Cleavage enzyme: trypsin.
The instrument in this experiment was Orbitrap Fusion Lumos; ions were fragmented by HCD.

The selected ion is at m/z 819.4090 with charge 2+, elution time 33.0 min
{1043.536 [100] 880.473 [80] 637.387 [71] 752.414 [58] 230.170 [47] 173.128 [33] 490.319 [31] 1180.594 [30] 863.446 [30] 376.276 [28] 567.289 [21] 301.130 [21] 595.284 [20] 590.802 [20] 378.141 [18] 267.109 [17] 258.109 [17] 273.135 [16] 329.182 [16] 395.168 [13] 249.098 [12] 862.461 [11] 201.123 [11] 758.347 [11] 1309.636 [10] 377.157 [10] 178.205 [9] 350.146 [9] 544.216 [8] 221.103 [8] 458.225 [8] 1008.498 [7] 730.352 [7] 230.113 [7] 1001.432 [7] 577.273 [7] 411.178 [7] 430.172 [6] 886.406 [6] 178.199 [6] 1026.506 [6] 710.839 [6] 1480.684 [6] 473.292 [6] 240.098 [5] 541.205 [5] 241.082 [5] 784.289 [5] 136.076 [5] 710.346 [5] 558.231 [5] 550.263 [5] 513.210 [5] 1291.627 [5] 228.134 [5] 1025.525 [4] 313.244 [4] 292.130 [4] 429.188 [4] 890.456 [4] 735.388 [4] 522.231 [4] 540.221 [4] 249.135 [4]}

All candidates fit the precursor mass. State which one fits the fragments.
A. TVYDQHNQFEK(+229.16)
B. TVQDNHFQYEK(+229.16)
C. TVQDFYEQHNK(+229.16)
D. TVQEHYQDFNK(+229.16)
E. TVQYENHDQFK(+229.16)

TVQEHYQDFNK(+229.16), listed as D. Per candidate, the matched b and y ions number 2 for A, 4 for B, 5 for C, 16 for D and 5 for E.

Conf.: near certain
Annotation: {"imm Y": 136.076, "a2+": 173.128, "b2+": 201.123, "internal VQ": 228.134, "internal QE-CO": 230.113, "whole tag": 230.170, "internal QE-H2O": 240.098, "internal EH-H2O": 249.098, "internal QE": 258.109, "internal EH": 267.109, "internal HY-CO": 273.135, "internal YQ": 292.130, "internal HY": 301.130, "b3+": 329.182, "y1+": 376.276, "internal QEH-H2O": 377.157, "internal QEH": 395.168, "internal HYQ": 429.188, "internal EHY": 430.172, "b4+": 458.225, "y2-NH3+": 473.292, "y2+": 490.319, "internal HYQD": 544.216, "internal QEHY": 558.231, "a5+": 567.289, "b5-H2O+": 577.273, "y7++": 590.802, "b5+": 595.284, "y3+": 637.387, "y9-H2O++": 710.346, "y9-NH3++": 710.839, "a6+": 730.352, "y4-NH3+": 735.388, "y4+": 752.414, "b6+": 758.347, "y5-H2O+": 862.461, "y5-NH3+": 863.446, "y5+": 880.473, "b7+": 886.406, "b8+": 1001.432, "y6-H2O+": 1025.525, "y6-NH3+": 1026.506, "y6+": 1043.536, "y7+": 1180.594, "y8-H2O+": 1291.627, "y8+": 1309.636}